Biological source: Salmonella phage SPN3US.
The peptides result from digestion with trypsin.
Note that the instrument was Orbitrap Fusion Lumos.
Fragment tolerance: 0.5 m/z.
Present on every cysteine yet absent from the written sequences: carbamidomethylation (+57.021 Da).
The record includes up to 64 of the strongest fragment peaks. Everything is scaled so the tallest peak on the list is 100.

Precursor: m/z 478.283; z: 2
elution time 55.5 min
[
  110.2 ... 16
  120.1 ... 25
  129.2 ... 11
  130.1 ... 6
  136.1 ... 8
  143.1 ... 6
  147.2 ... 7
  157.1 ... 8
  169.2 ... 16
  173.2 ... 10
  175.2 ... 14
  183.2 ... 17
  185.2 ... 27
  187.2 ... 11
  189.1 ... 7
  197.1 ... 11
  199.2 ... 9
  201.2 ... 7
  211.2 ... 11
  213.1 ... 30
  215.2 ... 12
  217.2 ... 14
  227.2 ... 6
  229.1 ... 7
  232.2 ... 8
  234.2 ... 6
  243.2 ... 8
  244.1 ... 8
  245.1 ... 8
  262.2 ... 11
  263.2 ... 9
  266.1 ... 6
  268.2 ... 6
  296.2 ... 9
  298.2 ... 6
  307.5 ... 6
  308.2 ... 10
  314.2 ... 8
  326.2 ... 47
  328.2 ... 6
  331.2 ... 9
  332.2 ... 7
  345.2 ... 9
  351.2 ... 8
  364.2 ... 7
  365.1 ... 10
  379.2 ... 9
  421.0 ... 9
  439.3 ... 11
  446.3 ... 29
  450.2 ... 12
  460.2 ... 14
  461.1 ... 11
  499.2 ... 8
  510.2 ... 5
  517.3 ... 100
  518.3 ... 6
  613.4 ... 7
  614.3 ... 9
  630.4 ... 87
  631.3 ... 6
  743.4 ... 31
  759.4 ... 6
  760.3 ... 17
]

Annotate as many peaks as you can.
157.1 = y1-18; 175.2 = y1; 185.2 = a2; 213.1 = b2; 232.2 = y2; 298.2 = a3; 308.2 = b3-18; 326.2 = b3; 328.2 = y3-17; 345.2 = y3; 421.0 = y8^2; 439.3 = b4; 446.3 = y4; 499.2 = y5-18; 510.2 = b5; 517.3 = y5; 518.3 = y5 iso1; 613.4 = y6-17; 630.4 = y6; 631.3 = y6 iso1; 743.4 = y7

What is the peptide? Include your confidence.
DPLLATLGR (prob. 99%)

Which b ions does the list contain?
b2, b3, b4 and b5.

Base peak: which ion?
m/z 517.3 represents y5, namely the last 5 residues (ATLGR), charge 1+.

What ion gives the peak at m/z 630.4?
The ion y6 gives the peak at m/z 630.4; it corresponds to the last 6 residues (LATLGR), charge 1+.

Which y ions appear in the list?
y1, y2, y3, y4, y5, y6, y7 and y8.